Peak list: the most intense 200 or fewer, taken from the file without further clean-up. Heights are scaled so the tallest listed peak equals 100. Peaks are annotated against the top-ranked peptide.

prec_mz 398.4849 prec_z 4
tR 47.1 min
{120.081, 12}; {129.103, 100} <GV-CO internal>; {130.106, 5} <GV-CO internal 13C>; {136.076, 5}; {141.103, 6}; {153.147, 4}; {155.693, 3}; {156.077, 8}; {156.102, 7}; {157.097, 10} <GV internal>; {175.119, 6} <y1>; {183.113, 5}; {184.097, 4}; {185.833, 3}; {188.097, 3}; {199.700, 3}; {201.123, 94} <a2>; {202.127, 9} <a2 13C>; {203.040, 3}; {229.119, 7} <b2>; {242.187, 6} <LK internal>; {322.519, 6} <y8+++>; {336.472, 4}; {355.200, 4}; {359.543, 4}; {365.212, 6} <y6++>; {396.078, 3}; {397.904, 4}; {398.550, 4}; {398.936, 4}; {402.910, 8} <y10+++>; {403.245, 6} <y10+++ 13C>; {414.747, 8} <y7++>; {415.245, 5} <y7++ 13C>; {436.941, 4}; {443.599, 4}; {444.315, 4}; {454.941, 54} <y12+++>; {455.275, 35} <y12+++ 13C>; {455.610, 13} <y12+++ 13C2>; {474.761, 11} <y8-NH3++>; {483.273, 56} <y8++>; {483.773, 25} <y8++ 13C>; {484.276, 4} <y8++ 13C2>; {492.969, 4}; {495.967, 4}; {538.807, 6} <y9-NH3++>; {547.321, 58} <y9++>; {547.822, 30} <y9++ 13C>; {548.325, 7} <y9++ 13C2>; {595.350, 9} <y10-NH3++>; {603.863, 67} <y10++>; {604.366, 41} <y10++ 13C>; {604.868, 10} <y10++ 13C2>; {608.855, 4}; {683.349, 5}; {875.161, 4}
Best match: DIGVLKHVRNVNAR
Match confidence: very high
Calculated monoisotopic mass: 1589.9114 Da
Observed mass: 1589.910 Da

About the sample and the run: Digestion was done with Asp-N. How were the spectra acquired? On Orbitrap Exploris 480, using HCD.